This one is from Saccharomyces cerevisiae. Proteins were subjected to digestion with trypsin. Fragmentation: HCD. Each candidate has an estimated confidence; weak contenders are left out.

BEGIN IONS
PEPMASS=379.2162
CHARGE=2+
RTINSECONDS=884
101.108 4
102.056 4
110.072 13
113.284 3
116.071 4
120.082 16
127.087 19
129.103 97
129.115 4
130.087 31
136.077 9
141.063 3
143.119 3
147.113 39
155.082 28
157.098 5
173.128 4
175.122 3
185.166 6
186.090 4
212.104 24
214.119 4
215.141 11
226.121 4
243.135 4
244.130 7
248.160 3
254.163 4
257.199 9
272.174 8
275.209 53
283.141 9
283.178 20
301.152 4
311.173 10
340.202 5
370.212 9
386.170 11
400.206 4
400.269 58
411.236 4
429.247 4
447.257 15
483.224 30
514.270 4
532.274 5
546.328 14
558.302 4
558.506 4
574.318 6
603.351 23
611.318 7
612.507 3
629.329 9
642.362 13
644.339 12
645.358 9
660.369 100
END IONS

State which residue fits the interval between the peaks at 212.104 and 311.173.
With a residue mass of 99.068, valine (V) matches the gap of 99.069.

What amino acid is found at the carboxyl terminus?
K (lysine).

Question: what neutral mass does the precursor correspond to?
Neutral mass: 756.418 Da; formula: (m/z − 1.00728) × 2.

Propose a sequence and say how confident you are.
PGGVGDKK
How sure: almost certain, 99%

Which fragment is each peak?
101.108 = immonium K, 127.087 = a2+, 129.103 = y1-H2O+, 130.087 = y1-NH3+, 147.113 = y1+, 155.082 = b2+, 157.098 = internal-GV, 212.104 = b3+, 214.119 = internal-GGV, 244.130 = internal-DK, 257.199 = y2-H2O+, 275.209 = y2+, 283.178 = a4+, 301.152 = internal-GDK, 311.173 = b4+, 370.212 = precursor-H2O++, 429.247 = y4-H2O+, 447.257 = y4+, 483.224 = b6+, 546.328 = y5+, 603.351 = y6+, 611.318 = b7+, 642.362 = y7-H2O+, 660.369 = y7+